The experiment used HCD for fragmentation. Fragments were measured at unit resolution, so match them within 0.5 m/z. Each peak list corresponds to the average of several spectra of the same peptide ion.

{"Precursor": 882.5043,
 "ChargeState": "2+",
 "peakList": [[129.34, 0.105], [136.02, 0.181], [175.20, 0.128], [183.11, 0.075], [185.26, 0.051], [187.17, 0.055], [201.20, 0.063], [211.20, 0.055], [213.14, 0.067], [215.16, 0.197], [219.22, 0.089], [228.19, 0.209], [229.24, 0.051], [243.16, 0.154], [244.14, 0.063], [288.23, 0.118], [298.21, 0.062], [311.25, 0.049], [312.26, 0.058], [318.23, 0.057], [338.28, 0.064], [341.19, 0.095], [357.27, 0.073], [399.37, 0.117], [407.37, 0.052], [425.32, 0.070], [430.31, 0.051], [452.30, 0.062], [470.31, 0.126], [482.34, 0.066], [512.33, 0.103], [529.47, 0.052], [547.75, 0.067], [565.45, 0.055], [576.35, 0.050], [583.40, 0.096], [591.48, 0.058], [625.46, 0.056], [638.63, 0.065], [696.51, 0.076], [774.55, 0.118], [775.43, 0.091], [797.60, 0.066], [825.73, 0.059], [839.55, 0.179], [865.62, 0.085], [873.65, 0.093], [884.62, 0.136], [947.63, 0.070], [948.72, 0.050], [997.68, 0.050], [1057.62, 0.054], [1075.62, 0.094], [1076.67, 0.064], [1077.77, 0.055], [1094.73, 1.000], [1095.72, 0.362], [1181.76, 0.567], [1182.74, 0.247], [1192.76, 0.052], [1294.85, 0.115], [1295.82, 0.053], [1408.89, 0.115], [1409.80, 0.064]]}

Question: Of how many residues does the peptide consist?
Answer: 16 amino acid residues.

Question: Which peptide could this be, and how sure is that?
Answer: EIINLSPLSTAIISHR
Assignment confidence: very strong

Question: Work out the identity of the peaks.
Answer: 175.20 is y1, 215.16 is a2, 243.16 is b2, 312.26 is y2, 338.28 is b3-18, 399.37 is y3, 452.30 is b4-18, 470.31 is b4, 512.33 is y4, 565.45 is b5-18, 583.40 is b5, 591.48 is y11^2, 625.46 is y5, 696.51 is y6, 797.60 is y7, 873.65 is prec-18^2, 884.62 is y8, 997.68 is y9, 1094.73 is y10, 1095.72 is y10 13C, 1181.76 is y11, 1182.74 is y11 13C, 1294.85 is y12, 1295.82 is y12 13C, 1408.89 is y13, 1409.80 is y13 13C